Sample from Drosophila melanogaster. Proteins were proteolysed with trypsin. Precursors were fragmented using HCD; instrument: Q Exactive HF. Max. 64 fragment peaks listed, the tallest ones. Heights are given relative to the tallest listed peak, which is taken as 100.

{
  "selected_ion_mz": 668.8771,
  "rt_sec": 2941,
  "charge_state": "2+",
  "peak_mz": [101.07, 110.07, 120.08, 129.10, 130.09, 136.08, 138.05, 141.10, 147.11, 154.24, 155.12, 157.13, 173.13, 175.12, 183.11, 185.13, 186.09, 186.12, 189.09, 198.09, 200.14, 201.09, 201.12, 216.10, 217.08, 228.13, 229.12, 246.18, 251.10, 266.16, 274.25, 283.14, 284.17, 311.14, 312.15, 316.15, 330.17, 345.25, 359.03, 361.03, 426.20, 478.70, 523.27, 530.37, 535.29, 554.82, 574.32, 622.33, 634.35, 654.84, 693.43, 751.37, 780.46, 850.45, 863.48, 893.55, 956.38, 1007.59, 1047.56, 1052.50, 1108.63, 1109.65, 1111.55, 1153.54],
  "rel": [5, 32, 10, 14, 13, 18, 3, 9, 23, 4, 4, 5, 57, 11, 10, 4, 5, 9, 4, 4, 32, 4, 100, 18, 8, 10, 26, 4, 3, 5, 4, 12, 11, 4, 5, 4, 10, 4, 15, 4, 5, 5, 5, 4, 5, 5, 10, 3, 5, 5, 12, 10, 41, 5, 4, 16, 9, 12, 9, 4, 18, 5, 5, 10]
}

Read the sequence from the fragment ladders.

The precursor, m/z 668.8771 with charge state 2+, has neutral mass 1335.740 Da.

y ions: C-terminus first, starting mass water plus a proton (19.018):
y1 147.11: +128.09 = K
y2 246.18: +99.07 = V
y3 345.25: +99.07 = V
y4 530.37: +185.12 = K(+57.02)
y5 693.43: +163.06 = Y
y6 780.46: +87.03 = S
y7 893.55: +113.09 = L/I
y8 1007.59: +114.04 = N
y9 1108.63: +101.04 = T
Taking the last y ion from MH+ leaves 228.12 = possibly D + L/I, or E + V (order not shown)

The b-ion series, read from the N-terminus, with a start of 1.007 (one proton):
b2 229.12: +228.11 = possibly D + L/I, or E + V, or M + P (order not shown)
b3 330.17: +101.05 = T

Sequence with mass gaps: [228.11 Da]TNLSYK[Carbamidomethyl]VVK. L is written for L/I.

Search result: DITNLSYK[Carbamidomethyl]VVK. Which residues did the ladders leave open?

228.11 = DI (calculated 228.111)
Total: 1335.740 Da calculated, 1335.740 Da from the precursor.

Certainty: 90%
Fragment assignments:
201.12  a2
780.46  y6
200.14  internal NL-CO
229.12  b2
147.11  y1
136.08  immonium Y
1108.63  y9
216.10  internal TN
893.55  y7
129.10  y1-H2O
130.09  y1-NH3
1007.59  y8
693.43  y5
228.13  internal NL
330.17  b3
426.20  b4-H2O
554.82  y9^2
312.15  b3-H2O
535.29  internal SYK[Carbamidomethyl]V
345.25  y3
530.37  y4
246.18  y2
198.09  internal TN-H2O
251.10  internal SY